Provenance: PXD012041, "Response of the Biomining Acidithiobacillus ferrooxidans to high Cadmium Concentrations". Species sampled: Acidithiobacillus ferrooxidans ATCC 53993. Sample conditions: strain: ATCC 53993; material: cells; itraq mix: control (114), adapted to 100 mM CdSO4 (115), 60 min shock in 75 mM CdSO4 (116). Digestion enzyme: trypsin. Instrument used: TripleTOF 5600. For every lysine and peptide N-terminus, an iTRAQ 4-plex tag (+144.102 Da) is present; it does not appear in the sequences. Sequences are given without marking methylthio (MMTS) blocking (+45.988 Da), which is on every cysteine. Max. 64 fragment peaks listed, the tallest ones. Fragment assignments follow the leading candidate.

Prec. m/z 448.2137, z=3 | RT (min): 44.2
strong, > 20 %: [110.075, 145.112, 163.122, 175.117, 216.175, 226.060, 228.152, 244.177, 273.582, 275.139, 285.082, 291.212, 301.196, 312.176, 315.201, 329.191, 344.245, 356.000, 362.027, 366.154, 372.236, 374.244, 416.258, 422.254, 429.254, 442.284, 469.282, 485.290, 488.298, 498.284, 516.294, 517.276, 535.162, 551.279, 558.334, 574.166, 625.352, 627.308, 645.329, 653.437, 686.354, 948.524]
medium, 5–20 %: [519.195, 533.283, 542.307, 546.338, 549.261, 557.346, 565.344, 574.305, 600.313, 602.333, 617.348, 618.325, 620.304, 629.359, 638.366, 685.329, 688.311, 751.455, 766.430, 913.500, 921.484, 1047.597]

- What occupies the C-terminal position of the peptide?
  K, lysine.

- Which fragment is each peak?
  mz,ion
291.212,y1
372.236,b3
645.329,b6
344.245,a3
422.254,y2
498.284,b5-H2O
516.294,b5
429.254,b4
244.177,b1
301.196,b2
533.283,y3-H2O

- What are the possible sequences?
  1. VGAGSEM[Oxidation]EMK (highly likely, 90%)

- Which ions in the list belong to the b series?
  b1, b2, b3, b4, b5 and b6.

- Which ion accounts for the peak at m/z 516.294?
  The peak at m/z 516.294 comes from b5, that is, the first 5 residues (VGAGS), charge 1+.